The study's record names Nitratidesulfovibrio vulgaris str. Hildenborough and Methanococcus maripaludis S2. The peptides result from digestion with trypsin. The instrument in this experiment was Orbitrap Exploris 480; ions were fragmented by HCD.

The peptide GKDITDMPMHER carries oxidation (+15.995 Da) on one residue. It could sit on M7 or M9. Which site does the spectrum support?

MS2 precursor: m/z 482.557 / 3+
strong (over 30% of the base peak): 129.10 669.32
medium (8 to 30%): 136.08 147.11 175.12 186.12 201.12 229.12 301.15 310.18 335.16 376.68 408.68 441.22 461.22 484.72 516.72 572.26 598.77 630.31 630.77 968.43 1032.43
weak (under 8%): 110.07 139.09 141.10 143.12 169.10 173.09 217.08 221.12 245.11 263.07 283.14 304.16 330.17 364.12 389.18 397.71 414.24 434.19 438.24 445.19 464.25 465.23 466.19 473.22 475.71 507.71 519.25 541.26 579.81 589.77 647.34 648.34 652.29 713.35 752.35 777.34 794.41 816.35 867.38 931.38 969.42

When tested against y5 2+ at 335.16, y4 at 572.26 and y5 at 669.32, the placement at M7 holds and the placement at M9 does not. The site is M7: GKDITDM(+15.99)PMHER.

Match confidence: confident
Identified fragments: {"110.07": "H immonium", "169.10": "b2-NH3", "175.12": "y1", "186.12": "b2", "201.12": "DI-CO internal", "217.08": "TD internal", "221.12": "y3 2+", "229.12": "DI internal", "263.07": "DM(+15.99) internal", "283.14": "b3-H2O", "301.15": "b3", "304.16": "y2", "330.17": "DIT internal", "335.16": "y5 2+", "364.12": "TDM(+15.99) internal", "376.68": "y6-CH4SO 2+", "389.18": "b7 2+", "408.68": "y6 2+", "414.24": "b4", "434.19": "y7-CH4SO 2+", "441.22": "y3", "445.19": "DITD internal", "461.22": "parent-CH4SO 3+", "466.19": "y7 2+", "484.72": "y8-CH4SO 2+", "507.71": "y8-H2O 2+", "516.72": "y8 2+", "572.26": "y4", "598.77": "y10-CH4SO 2+", "630.31": "b6", "630.77": "y10 2+", "652.29": "y5-NH3", "669.32": "y5", "713.35": "b7-CH4SO", "752.35": "y6-CH4SO", "777.34": "b7", "816.35": "y6", "867.38": "y7-CH4SO", "931.38": "y7", "968.43": "y8-CH4SO", "1032.43": "y8"}